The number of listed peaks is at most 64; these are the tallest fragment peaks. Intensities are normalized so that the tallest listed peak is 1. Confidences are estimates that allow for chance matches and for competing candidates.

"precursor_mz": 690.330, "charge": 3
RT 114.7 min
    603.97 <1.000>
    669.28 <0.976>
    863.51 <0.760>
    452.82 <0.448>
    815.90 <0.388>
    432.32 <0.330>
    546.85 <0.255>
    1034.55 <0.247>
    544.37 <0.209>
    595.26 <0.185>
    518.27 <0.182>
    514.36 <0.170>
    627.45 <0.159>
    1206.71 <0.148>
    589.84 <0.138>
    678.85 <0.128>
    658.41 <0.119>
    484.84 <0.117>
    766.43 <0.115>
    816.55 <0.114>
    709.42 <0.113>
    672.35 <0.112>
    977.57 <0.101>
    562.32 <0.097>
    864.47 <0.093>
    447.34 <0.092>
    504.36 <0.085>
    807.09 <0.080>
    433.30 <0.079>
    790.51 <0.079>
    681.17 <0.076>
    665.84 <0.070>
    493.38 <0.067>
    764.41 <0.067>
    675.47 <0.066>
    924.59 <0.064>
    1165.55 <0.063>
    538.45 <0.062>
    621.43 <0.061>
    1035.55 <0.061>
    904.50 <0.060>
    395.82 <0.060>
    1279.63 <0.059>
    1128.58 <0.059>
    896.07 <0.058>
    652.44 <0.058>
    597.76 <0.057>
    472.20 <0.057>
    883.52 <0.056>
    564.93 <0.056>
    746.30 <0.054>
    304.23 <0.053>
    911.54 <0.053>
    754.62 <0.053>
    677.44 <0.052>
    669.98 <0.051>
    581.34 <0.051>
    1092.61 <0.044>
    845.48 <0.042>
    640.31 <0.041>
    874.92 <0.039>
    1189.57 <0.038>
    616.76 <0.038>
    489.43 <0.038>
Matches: {"[+229.1629]-FHIYNMGNPGFEEER": 0.99}
Formula: C90[13C]4H134N23[15N]O27S; Theoretical neutral mass: 2067.9676 Da; Intensity explained: 56%; Bond coverage: 11 of 14; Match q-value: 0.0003; Protein's organism: Homo sapiens; Precursor neutral mass: 2067.968 Da; Residues whose order the peaks leave open: F1-H2, E14-R15
Interpreted peaks:
    603.97 <1.000> b8 2+
    669.28 <0.976> ?
    863.51 <0.760> y7
    452.82 <0.448> b5 2+
    815.90 <0.388> ?
    432.32 <0.330> y7 2+
    546.85 <0.255> b7 2+
    1034.55 <0.247> y9
    544.37 <0.209> y4-H2O
    595.26 <0.185> ?
    518.27 <0.182> ?
    514.36 <0.170> b2
    627.45 <0.159> b3
    1206.71 <0.148> b8
    589.84 <0.138> ?
    678.85 <0.128> ?
    658.41 <0.119> ?
    484.84 <0.117> ?
    766.43 <0.115> y6
    816.55 <0.114> ?
    709.42 <0.113> y5
    672.35 <0.112> ?
    977.57 <0.101> y8
    562.32 <0.097> y4
    864.47 <0.093> y7 M+1
    447.34 <0.092> ?
    504.36 <0.085> ?
    807.09 <0.080> ?
    433.30 <0.079> ?
    790.51 <0.079> b4
    681.17 <0.076> b10 2+
    665.84 <0.070> ?
    493.38 <0.067> ?
    764.41 <0.067> ?
    675.47 <0.066> ?
    924.59 <0.064> ?
    1165.55 <0.063> y10
    538.45 <0.062> ?
    621.43 <0.061> ?
    1035.55 <0.061> ?
    904.50 <0.060> b5
    395.82 <0.060> b4 2+
    1279.63 <0.059> y11
    1128.58 <0.059> ?
    896.07 <0.058> ?
    652.44 <0.058> b9 2+
    597.76 <0.057> ?
    472.20 <0.057> ?
    883.52 <0.056> b13 2+
    564.93 <0.056> ?
    746.30 <0.054> ?
    304.23 <0.053> y2
    911.54 <0.053> ?
    754.62 <0.053> b11 2+
    677.44 <0.052> ?
    669.98 <0.051> ?
    581.34 <0.051> ?
    1092.61 <0.044> b7
    845.48 <0.042> y7-H2O
    640.31 <0.041> y11 2+
    874.92 <0.039> ?
    1189.57 <0.038> ?
    616.76 <0.038> ?
    489.43 <0.038> y8 2+

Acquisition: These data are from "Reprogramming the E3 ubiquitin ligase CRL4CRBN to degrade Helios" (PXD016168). The sample is from Homo sapiens. Conditions of this sample: run type: fraction series; strain: Jurkat; material: cells; health: T-cell acute lymphoblastic leukemia cell line; time: 4 hours; tmt channels: vehicle (DMSO) x3, ALV1 1 µM, ALV2 1 µM; fraction: 13. Digestion was done with trypsin. Tandem mass spectra were obtained on Orbitrap Fusion Lumos by means of CID fragmentation. Expect fragment mass errors of up to 0.5 m/z.